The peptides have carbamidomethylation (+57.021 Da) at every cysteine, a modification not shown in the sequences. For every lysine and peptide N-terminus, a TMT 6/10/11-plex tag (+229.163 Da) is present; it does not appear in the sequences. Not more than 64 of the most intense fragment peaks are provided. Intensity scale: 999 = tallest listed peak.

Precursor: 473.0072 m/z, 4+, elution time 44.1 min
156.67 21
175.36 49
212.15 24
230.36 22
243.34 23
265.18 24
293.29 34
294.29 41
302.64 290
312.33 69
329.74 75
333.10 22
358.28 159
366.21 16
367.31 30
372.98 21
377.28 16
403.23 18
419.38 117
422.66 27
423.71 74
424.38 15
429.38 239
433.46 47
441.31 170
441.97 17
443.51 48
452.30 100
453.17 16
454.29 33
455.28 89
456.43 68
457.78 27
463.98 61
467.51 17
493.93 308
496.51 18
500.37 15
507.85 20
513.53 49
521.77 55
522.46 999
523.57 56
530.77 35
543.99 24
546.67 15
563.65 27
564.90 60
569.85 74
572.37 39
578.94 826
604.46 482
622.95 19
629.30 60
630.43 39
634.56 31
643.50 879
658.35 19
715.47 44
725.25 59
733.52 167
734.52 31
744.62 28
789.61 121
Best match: RSTGLIEGLEYEHR, secure, 99%
Calculated mass: 1888.0006 Da; Precursor mass error: -0.5 ppm; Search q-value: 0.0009; Taxon: Mus musculus; Specificity: one end was not made by the enzyme; Residues whose order the peaks leave open: R1-L5
Ions assigned:
b8(2+)	522.46
b10(2+)	643.50
b9(2+)	578.94
y4	604.46
b7(2+)	493.93
b6(2+)	429.38
y3	441.31
y5	733.52
b12(2+)	789.61
y7(2+)	452.30
b2-H2O	455.28
y2	312.33
y1	175.36
y5-H2O	715.47
y5 M+1	734.52
b5	744.62

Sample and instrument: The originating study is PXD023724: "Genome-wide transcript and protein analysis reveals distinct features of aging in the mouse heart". The sample derives from Mus musculus. Digestion of the proteins employed trypsin. Spectra from Orbitrap Fusion, fragmentation method CID. Expect fragment mass errors of up to 0.5 m/z.